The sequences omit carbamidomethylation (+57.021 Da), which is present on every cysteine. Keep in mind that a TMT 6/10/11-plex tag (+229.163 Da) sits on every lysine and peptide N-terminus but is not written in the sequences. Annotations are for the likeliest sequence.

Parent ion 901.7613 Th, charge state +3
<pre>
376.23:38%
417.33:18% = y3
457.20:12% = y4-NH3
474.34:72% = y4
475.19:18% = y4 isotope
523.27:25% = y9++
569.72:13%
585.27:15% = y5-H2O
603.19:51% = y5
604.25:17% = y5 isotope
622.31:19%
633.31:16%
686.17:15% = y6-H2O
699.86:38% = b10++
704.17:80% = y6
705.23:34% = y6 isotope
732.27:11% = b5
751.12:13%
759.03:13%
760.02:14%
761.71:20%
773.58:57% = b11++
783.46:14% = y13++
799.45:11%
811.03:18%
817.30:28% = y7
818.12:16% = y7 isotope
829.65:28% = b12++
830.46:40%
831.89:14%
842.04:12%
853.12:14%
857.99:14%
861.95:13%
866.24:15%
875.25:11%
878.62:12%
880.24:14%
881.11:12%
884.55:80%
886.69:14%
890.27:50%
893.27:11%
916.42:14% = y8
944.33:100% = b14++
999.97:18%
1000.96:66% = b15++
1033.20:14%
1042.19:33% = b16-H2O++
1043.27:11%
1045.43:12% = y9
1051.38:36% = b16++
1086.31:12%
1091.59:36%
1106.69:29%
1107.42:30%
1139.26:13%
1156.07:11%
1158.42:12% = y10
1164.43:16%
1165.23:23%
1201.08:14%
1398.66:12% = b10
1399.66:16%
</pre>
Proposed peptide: NSEGDENYMEFLEVLTEGLER [99%]
Calculated monoisotopic mass: 2702.2584 Da
Mass error: +1.3 ppm
Bonds covered: 11 of 20
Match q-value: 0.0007
Protein: Solute carrier family 12 member 4 (SLC12A4, Q9UP95)
Position in protein: 1049-1069

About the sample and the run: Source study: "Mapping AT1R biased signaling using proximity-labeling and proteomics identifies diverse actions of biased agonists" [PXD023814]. The sample under study is from Homo sapiens. Doxycycline-induced AT1R-APEX cells, biotin-phenol/H2O2 labeling, TCA precipitation, streptavidin enrichment, LysC/trypsin on-bead digestion, SL-TMT labeling and pooling, Sep-Pak C18; Orbitrap Fusion / Fusion Lumos LC-MS/MS. The sample: material: cells (streptavidin-enriched proximity-labeled proteins); genotype: doxycycline-inducible AT1R-APEX overexpression; extract: biotin-streptavidin enrichment; method: TMT multiplexed labeling, Orbitrap. Protein digestion was performed with trypsin. Precursors were fragmented using CID. The fragment scans are low resolution (about ±0.5 m/z).